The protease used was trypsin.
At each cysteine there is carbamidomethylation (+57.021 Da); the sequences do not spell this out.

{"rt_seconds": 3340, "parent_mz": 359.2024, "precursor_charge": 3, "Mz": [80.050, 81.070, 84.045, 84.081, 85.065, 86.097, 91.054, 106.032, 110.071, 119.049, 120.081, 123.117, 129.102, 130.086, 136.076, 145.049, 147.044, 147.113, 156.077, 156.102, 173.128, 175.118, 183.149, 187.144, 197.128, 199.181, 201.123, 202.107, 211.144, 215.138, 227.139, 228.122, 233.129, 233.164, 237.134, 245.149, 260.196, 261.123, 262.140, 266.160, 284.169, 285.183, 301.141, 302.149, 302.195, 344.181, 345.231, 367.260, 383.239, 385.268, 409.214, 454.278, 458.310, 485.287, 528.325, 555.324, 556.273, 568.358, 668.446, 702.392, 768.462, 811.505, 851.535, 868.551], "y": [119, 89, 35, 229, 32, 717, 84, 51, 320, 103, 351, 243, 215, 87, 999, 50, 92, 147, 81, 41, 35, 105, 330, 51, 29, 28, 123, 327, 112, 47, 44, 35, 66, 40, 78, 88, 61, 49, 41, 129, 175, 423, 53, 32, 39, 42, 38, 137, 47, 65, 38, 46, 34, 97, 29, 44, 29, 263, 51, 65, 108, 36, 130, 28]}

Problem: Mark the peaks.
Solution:
K-NH3 immonium: 84.081
L/I immonium: 86.097
H immonium: 110.071
F immonium: 120.081
y1-H2O: 129.102
y1-NH3: 130.086
Y immonium: 136.076
y1: 147.113
a2: 233.129
b2: 261.123
y2-H2O: 266.160
y2: 284.169
y3: 383.239
y4: 454.278
y5: 555.324
y6: 702.392

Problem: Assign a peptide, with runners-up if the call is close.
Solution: YPIFTAVHK
Probability correct: 99%
Close rivals: -

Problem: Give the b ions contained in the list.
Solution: b2.